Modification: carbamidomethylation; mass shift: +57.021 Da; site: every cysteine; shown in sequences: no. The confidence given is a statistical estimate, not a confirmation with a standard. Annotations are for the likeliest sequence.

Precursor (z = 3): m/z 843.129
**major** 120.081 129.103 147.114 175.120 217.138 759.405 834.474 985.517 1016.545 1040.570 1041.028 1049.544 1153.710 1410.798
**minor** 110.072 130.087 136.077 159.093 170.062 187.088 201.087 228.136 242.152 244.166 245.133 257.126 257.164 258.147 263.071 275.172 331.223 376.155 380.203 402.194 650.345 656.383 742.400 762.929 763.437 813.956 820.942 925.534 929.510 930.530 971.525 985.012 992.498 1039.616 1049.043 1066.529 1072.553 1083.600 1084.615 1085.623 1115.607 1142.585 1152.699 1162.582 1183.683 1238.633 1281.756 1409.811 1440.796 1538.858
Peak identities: 147.11 y(1) | 275.17 y(2) | 759.41 y(7) | 380.20 y(7)++ | 929.51 y(9) | 1016.55 y(10) | 1115.61 y(11) | 228.14 b(2) | 650.35 b(12)++ | 1083.60 b(21)++ | 129.10 y(1)-H2O | 130.09 y(1)-NH3 | 258.15 y(2)-NH3 | 257.16 a(3) | 376.16 internal LM(ox)D
Top candidate: LNGGKVQLNLM(ox)DLVSGIPATQSQK (90%)
PTMs: oxidation on M11
Chemical formula: C108H187N31O36S
Bonds covered: 9 of 23
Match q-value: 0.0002
Source protein: Laminin subunit beta-3 (LAMB3, Q13751)
Location: 184-207
Species: Homo sapiens
Precursor neutral mass: 2526.365 Da

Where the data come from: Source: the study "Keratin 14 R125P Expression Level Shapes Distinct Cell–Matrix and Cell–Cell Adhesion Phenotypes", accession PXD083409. Organism of origin: Homo sapiens. Conditions of this sample: material: integrin adhesion complexes from keratinocytes; time: 72 h culture; extract: DTBP-crosslinked integrin adhesion complex isolation, in-gel trypsin digestion. The enzyme used for digestion was trypsin. The peptides were measured on Q Exactive HF.